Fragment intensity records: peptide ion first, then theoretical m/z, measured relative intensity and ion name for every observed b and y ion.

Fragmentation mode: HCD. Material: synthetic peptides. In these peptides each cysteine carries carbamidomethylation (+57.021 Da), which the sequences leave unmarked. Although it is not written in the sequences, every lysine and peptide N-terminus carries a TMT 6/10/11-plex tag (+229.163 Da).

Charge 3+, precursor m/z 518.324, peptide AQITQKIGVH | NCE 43
156.077	100	y1
255.145	4	y2
301.207	13	b1
312.167	5	y3
425.251	2	y4
429.266	43	b2
542.350	21	b3
564.861	46	b6(2+)
621.403	13	b7(2+)
643.398	11	b4
649.913	21	b8(2+)
699.448	2	b9(2+)
771.456	11	b5
782.509	2	y5
1011.615	2	y7
1124.699	1	y8

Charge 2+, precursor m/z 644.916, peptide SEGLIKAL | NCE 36
317.202	27	b1
446.245	44	b2
503.266	37	b3
543.850	91	b6(2+)
560.397	78	y3
579.368	51	b7(2+)
616.350	100	b4
673.481	40	y4
729.434	87	b5
843.586	44	y6
972.629	42	y7

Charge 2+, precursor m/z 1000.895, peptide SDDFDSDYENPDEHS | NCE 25
243.109	71	y2
372.151	43	y3
432.229	14	b2
547.256	43	b3
584.231	86	y5
698.274	43	y6
809.352	43	b5
948.374	100	b14(2+)
990.380	29	y8
1011.410	43	b7
1192.439	14	y10
1303.516	29	b9
1417.559	29	b10

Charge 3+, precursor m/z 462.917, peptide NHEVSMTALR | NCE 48
175.119	27	y1
241.140	17	b2(2+)
288.203	4	y2
305.661	11	b3(2+)
344.213	100	b1
355.195	1	b4(2+)
359.240	5	y3
460.288	8	y4
481.272	37	b2
591.328	4	y5
610.315	6	b3
678.360	7	y6
777.429	2	y7

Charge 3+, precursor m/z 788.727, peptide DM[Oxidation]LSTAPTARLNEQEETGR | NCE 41
175.119	72	y1
232.140	21	y2
333.188	95	y3
345.197	100	b1
462.231	53	y4
492.233	24	b2
591.273	19	y5
605.317	14	b3
616.305	7	y10(2+)
651.823	18	y11(2+)
692.349	10	b4
719.332	44	y6
750.874	24	y13(2+)
786.392	57	y14(2+)
793.396	11	b5
823.424	6	b13(2+)
836.916	45	y15(2+)
848.374	24	y7
864.433	36	b6
880.432	34	y16(2+)
936.974	31	y17(2+)
962.417	45	y8
1075.501	41	y9

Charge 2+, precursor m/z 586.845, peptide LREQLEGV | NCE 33
118.086	6	y1
175.108	19	y2
304.150	3	y3
343.254	5	b1
378.732	12	b4(2+)
417.234	2	y4
435.274	13	b5(2+)
499.795	100	b6(2+)
528.306	37	b7(2+)
545.293	3	y5
628.398	7	b3
756.457	5	b4
830.437	2	y7
869.541	5	b5
998.583	10	b6
1055.605	3	b7

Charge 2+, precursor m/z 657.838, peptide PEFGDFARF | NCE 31
166.086	4	y1
322.187	2	y2
393.224	13	y3
456.266	19	b2
540.293	75	y4
575.298	27	b8(2+)
603.334	7	b3
655.320	2	y5
660.355	6	b4
712.341	9	y6
775.382	100	b5
859.410	18	y7
922.451	22	b6
988.452	5	y8
993.488	15	b7

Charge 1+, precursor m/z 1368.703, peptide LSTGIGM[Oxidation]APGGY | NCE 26
343.254	7	b1
393.177	13	y4
430.286	7	b2
464.214	5	y5
531.334	10	b3
588.355	12	b4
668.271	2	y7
701.440	47	b5
758.461	19	b6
781.355	2	y8
838.376	4	y9
905.496	42	b7
939.424	4	y10
976.534	100	b8
1026.456	7	y11
1073.586	3	b9
1130.608	5	b10
1187.629	10	b11

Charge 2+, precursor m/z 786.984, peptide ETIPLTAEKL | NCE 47
359.213	94	b1
460.260	100	b2
489.360	16	y2
573.345	23	b3
618.402	7	y3
670.397	2	b4
689.440	6	y4
783.481	2	b5
790.487	7	y5
903.571	2	y6
1000.624	7	y7

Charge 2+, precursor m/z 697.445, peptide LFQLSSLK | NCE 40
343.254	100	b1
376.276	63	y1
489.360	21	y2
490.323	48	b2
576.392	27	y3
618.381	62	b3
663.424	56	y4
731.465	24	b4
776.508	26	y5
818.497	14	b5
904.567	14	y6
905.529	18	b6
1018.613	6	b7
1051.635	25	y7

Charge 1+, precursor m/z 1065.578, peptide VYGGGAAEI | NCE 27
329.239	56	b1
492.302	54	b2
549.323	27	b3
606.345	14	b4
663.366	25	b5
734.403	62	b6
737.346	27	y8
805.441	62	b7
934.483	100	b8

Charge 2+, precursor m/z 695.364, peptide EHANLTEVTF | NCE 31
166.086	10	y1
267.134	24	y2
359.213	4	b1
397.722	46	b5(2+)
448.245	34	b6(2+)
495.245	6	y4
496.272	15	b2
512.767	100	b7(2+)
562.301	13	b8(2+)
567.309	18	b3
612.825	6	b9(2+)
681.352	33	b4
794.436	34	b5
895.484	15	b6
1024.526	49	b7
1123.594	18	b8